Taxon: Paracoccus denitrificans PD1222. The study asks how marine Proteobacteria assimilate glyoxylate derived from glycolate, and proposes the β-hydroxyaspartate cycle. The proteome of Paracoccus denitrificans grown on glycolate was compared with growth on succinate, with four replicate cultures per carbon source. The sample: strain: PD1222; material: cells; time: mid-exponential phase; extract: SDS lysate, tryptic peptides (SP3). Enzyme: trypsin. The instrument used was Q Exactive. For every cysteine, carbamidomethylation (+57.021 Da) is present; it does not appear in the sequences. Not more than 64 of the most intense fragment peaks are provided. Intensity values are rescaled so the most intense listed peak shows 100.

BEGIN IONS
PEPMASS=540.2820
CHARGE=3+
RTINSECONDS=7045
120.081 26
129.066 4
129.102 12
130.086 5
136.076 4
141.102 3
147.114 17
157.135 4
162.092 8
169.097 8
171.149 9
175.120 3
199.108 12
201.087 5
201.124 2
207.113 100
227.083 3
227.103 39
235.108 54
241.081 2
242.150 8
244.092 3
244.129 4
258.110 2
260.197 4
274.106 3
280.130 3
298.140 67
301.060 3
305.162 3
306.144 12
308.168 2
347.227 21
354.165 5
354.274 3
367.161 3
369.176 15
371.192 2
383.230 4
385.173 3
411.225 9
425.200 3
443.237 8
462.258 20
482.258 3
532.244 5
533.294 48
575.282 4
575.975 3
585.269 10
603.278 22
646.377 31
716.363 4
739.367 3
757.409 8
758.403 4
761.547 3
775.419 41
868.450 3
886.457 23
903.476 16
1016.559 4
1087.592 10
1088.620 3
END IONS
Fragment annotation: 147.114 (y1 +K); 260.197 (y2 +L); 347.227 (y3 +S); 462.258 (y4 +D); 533.294 (y5 +A); 646.377 (y6 +L); 775.419 (y7 +E); 903.476 (y8 +Q); 1016.559 (y9 +L); 1087.592 (y10 +A); 235.108 (b2 +SF); 306.144 (b3 +A); 532.244 (b5 +PE); 603.278 (b6 +A); 716.363 (b7 +L); 129.102 (y1-H2O); 130.086 (y1-NH3); 757.409 (y7-H2O); 758.403 (y7-NH3); 886.457 (y8-NH3); 443.237 (y8-H2O++); 585.269 (b6-H2O); 207.113 (a2); 575.282 (a6); 141.102 (int. AP-CO); 169.097 (int. AP); 199.108 (int. PE-CO); 201.087 (int. EA); 201.124 (int. SL); 227.103 (int. PE); 242.150 (int. LQ); 258.110 (int. QE); 280.130 (int. APE-H2O); 298.140 (int. APE); 369.176 (int. APEA); 371.192 (int. LQE); 411.225 (int. PEAL); 120.081 (F immonium)
Best match: SFAPEALQELADSLK - very strong
Modifications: none
Theoretical neutral mass: 1617.8250 Da
Share of listed intensity explained: 88%
Bond coverage: 12 of 14
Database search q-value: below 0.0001
Source protein: ParB-like partition protein (Pden_0007, A1AXY0)
Residues: 51-65
Taxon: Paracoccus denitrificans
Order not fixed by the main ion series: S1-F2, P4-E5